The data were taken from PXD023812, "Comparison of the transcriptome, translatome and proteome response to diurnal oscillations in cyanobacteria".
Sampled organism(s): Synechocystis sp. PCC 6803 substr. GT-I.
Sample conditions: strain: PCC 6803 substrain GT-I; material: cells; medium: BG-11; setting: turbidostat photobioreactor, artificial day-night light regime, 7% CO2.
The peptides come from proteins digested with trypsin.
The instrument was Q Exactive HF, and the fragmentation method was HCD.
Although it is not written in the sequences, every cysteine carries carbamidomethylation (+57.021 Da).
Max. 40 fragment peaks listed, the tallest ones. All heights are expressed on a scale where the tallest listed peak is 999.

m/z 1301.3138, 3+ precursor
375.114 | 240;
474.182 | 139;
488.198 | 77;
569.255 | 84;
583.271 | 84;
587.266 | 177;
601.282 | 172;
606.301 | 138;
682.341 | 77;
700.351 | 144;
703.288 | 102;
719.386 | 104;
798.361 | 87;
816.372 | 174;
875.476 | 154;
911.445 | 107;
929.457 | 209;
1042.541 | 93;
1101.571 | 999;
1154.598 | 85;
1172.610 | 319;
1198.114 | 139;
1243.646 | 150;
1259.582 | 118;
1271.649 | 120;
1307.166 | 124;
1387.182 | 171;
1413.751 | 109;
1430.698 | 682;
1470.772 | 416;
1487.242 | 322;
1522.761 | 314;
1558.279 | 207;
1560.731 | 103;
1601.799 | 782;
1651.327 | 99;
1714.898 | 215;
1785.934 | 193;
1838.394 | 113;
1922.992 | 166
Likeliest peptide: LISDGDVSAAISCAFSGTNIHALMGIGAAPEGVISAAAMR [0.99]
Mods: only the fixed ones; Chemical formula: C166H273N47O55S3; Precursor error: +0.6 ppm; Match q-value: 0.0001; Source protein: D-fructose 1,6-bisphosphatase class 2/sedoheptulose 1,7-bisphosphatase (slr2094, P73922); Taxon: Synechocystis sp.; Residues the ladder does not order: S3-D6, G17-I20, I26-G27, P30-E31, G32-V33, S35-R40
Ions assigned: {"internal-SDGD": 375.114, "b(6)-H2O": 583.271, "b(6)": 601.282, "y(6)": 606.301, "b(7)-H2O": 682.341, "b(7)": 700.351, "y(7)": 719.386, "y(9)": 875.476, "b(10)-H2O": 911.445, "b(10)": 929.457, "b(11)": 1042.541, "y(11)": 1101.571, "y(24)^2": 1154.598, "y(12)": 1172.610, "y(25)^2": 1198.114, "y(13)": 1243.646, "y(26)^2": 1271.649, "y(27)^2": 1307.166, "y(28)^2": 1387.182, "y(15)": 1413.751, "y(29)^2": 1430.698, "y(16)": 1470.772, "y(30)^2": 1487.242, "y(31)^2": 1522.761, "y(32)^2": 1558.279, "y(17)": 1601.799, "y(34)^2": 1651.327, "y(18)": 1714.898, "y(19)": 1785.934, "y(38)^2": 1838.394, "y(20)": 1922.992}